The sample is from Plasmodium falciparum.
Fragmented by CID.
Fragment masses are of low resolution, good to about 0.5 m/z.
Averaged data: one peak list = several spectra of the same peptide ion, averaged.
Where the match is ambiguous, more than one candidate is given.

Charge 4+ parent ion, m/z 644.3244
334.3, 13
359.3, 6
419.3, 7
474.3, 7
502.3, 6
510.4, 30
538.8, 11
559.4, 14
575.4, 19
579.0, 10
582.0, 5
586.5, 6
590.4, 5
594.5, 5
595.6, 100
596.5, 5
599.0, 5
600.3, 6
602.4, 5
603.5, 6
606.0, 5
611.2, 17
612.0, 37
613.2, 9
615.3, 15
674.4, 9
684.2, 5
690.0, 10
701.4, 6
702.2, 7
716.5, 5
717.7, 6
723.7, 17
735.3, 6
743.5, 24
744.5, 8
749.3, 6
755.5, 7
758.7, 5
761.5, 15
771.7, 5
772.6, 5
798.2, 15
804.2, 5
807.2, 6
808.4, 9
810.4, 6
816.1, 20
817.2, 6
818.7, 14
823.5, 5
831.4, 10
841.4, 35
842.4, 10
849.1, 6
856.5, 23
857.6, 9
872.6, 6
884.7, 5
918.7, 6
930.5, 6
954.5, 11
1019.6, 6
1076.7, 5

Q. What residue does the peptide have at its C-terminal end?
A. K (lysine).

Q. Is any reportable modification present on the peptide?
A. No modifications to list.

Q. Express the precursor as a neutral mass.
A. By the relation M = (m/z − 1.00728) × 4, M is 2573.268 Da.

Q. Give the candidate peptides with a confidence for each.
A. AGELTTEEIDNIVHIMSTPTQFK (very strong, 99%)

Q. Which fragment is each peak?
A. y10++ at 595.6, y5-H2O at 602.4, a7 at 674.4, y12++ at 701.4, b7 at 702.2, y7 at 808.4, y14++ at 816.1, b15++ at 818.7, b8 at 831.4, y15++ at 872.6

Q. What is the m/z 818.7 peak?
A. At m/z 818.7 the ion is b15++, which denotes the first 15 residues (AGELTTEEIDNIVHI), charge 2+.